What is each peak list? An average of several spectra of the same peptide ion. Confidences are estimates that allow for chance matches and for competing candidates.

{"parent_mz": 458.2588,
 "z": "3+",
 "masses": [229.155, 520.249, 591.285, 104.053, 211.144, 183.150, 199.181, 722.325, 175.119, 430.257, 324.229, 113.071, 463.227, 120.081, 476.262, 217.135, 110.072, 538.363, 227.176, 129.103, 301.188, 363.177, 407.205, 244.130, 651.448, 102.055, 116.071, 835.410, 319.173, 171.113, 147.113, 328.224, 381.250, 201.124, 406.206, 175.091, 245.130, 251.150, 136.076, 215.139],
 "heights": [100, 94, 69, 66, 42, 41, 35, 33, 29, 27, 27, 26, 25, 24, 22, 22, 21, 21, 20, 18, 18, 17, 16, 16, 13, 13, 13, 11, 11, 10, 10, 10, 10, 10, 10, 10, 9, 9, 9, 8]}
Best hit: IITPIIMAGGSGSR [very high]
Modified residues: none; Share of listed intensity explained: 60%; Bonds covered: 10 of 13; Order not fixed by the main ion series: P4-I5, G12-S13
Labelled peaks: 104.053 = imm. M | 175.119 = y(1) | 183.150 = int PI-CO | 199.181 = a(2) | 211.144 = int PI | 215.139 = int IT | 217.135 = int IM-CO | 227.176 = b(2) | 245.130 = int IM | 319.173 = y(3) | 324.229 = int PII | 328.224 = b(3) | 406.206 = y(4) | 463.227 = y(5) | 520.249 = y(6) | 538.363 = b(5) | 591.285 = y(7) | 651.448 = b(6) | 722.325 = y(8) | 835.410 = y(9)

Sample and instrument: Material from Escherichia coli was analysed. Which fragmentation method? HCD.